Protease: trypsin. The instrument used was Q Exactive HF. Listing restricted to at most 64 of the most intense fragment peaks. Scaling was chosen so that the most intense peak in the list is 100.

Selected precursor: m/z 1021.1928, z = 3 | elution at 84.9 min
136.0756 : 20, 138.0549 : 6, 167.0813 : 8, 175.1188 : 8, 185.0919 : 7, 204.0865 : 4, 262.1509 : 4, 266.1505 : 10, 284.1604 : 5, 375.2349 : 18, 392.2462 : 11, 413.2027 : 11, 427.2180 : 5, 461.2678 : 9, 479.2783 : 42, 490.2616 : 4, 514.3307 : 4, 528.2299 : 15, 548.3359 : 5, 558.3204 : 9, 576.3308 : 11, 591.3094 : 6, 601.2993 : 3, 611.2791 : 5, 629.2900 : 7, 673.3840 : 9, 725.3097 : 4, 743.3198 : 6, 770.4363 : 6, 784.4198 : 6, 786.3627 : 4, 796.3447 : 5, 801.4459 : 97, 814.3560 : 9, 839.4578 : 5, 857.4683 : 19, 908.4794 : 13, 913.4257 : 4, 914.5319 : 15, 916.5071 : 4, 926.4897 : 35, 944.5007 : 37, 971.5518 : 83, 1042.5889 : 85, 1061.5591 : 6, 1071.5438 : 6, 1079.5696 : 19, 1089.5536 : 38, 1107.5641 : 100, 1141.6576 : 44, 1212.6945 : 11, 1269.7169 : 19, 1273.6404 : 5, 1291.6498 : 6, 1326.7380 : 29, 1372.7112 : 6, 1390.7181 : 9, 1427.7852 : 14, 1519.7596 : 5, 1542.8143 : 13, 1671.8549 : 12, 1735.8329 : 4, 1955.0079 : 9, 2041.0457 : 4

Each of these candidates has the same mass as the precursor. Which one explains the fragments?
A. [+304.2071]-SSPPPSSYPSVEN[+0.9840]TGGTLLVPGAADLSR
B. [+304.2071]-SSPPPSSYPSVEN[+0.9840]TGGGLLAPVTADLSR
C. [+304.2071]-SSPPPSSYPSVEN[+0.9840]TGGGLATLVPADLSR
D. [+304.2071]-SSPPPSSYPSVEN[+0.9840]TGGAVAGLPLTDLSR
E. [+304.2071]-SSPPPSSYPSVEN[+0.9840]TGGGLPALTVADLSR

Option: D; peptide: [+304.2071]-SSPPPSSYPSVEN[+0.9840]TGGAVAGLPLTDLSR.

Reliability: very high, 99%
Marked peaks:
Y immonium 136.0756
SP-H2O internal 167.0813
y1 175.1188
SP internal 185.0919
y2 262.1509
PSV-H2O internal 266.1505
PSV internal 284.1604
y3 375.2349
b1 392.2462
PSVE internal 413.2027
PLTD internal 427.2180
b2-H2O 461.2678
b2 479.2783
y4 490.2616
PSVEN[+0.9840] internal 528.2299
a3 548.3359
b3-H2O 558.3204
b3 576.3308
y5 591.3094
PPPSSY internal 629.2900
b4 673.3840
b5 770.4363
y7-NH3 784.4198
y7 801.4459
b6-H2O 839.4578
b6 857.4683
y8 914.5319
a7 916.5071
b7-H2O 926.4897
b7 944.5007
y9 971.5518
y10 1042.5889
a8 1079.5696
b8-H2O 1089.5536
b8 1107.5641
y11 1141.6576
y12 1212.6945
y13 1269.7169
b10-H2O 1273.6404
b10 1291.6498
y14 1326.7380
b11-H2O 1372.7112
b11 1390.7181
y15 1427.7852
b12 1519.7596
y16 1542.8143
y17 1671.8549
b14 1735.8329
y20 1955.0079